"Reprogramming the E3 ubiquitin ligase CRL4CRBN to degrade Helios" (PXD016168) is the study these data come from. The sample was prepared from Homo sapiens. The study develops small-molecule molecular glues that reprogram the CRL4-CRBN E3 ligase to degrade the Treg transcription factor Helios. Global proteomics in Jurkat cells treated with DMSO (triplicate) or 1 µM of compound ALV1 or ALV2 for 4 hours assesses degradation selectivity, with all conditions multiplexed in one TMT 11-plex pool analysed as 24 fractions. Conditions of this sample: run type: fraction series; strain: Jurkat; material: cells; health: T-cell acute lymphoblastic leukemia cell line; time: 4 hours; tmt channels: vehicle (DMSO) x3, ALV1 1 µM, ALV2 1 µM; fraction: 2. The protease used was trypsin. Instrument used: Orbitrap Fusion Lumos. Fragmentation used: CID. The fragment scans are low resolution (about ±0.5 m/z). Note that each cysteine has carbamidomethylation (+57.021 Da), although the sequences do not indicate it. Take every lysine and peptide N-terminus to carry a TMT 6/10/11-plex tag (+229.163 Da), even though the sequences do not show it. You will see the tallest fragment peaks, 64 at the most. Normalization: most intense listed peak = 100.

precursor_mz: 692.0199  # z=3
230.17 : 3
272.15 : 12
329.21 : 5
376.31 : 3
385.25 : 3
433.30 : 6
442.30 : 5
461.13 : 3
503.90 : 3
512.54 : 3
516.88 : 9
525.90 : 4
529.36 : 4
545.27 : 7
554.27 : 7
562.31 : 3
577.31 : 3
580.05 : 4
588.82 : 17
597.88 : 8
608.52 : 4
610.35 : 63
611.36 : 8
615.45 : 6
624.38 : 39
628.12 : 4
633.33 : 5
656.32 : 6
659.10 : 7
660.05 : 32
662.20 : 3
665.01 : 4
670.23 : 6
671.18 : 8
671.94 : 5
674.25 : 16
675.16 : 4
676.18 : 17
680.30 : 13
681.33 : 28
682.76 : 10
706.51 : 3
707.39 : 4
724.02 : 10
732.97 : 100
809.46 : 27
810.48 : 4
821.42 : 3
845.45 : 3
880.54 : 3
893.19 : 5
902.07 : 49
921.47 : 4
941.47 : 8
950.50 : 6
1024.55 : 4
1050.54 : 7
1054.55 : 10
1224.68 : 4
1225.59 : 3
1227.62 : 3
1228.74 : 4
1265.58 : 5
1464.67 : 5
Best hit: LM[+15.9949]SENTEGSAQAPQLPR
Posterior probability: 99%
Alternative assignments: nothing close
Mods: oxidation on M2
Chemical formula: C83[13C]4H145N24[15N]O31S
Theoretical neutral mass: 2073.0364 Da
Mass error: +0.7 ppm
Share of listed intensity explained: 65%
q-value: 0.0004
Source protein: Mitogen-activated protein kinase kinase kinase kinase 5 (MAP4K5, Q9Y4K4)
Species: Homo sapiens
Labelled peaks: 732.97 is b12(2+) | 610.35 is y5 | 902.07 is b15(2+) | 624.38 is b10-H2O(2+) | 681.33 is y6 | 809.46 is y7 | 588.82 is b9-H2O(2+) | 676.18 is y13-H2O(2+) or y13-NH3(2+) | 272.15 is y2 | 724.02 is b12-H2O(2+) | 611.36 is y5 13C | 597.88 is b9(2+) | 941.47 is b16-H2O(2+) | 1050.54 is b7 | 545.27 is b8-H2O(2+) | 554.27 is b8(2+) | 633.33 is b10(2+) | 1464.67 is b12 | 1265.58 is b10 | 810.48 is y7 13C | 921.47 is b6 | 1024.55 is y10 | 845.45 is b14(2+) | 880.54 is y8 | 385.25 is y3